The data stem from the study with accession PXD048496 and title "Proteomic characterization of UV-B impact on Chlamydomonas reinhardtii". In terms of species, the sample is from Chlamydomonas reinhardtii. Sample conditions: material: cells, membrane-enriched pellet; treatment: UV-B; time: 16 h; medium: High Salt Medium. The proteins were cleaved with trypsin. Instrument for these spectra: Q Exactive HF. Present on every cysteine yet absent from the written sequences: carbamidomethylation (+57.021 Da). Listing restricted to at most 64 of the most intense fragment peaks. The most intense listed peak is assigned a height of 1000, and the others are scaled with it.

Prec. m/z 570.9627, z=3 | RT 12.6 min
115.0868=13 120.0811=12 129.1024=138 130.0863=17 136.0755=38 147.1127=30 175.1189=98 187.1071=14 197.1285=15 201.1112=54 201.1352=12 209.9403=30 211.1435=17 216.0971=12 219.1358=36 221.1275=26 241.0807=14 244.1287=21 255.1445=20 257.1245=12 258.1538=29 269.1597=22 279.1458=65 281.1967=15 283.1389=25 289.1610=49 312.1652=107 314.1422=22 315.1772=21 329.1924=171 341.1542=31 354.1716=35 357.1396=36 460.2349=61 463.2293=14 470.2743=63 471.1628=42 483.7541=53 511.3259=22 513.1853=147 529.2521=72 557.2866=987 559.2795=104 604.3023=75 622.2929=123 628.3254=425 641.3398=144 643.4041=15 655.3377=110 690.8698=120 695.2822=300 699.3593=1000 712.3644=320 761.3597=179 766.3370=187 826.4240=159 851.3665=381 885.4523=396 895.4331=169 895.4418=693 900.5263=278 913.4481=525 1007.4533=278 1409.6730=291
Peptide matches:
* KAGAGAGGAAGGSVAAPMPGR: 99%
Mods: none; Error: +1.8 ppm; Matched intensity: 58%; Bond coverage: 10 of 20; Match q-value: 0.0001; Organism: Chlamydomonas reinhardtii
Labelled peaks: {"699.3593": "y7", "557.2866": "y5", "895.4418": "b13-H2O", "913.4481": "b13", "628.3254": "y6", "885.4523": "y9", "712.3644": "b10", "329.1924": "y3", "826.4240": "b12", "641.3398": "b9", "312.1652": "y3-NH3", "175.1189": "y1", "279.1458": "y5(2+)", "460.2349": "y4", "244.1287": "int GSV", "187.1071": "int SV", "463.2293": "y10-NH3(2+)", "257.1245": "int AGAG", "120.0811": "b3-H2O(2+)"}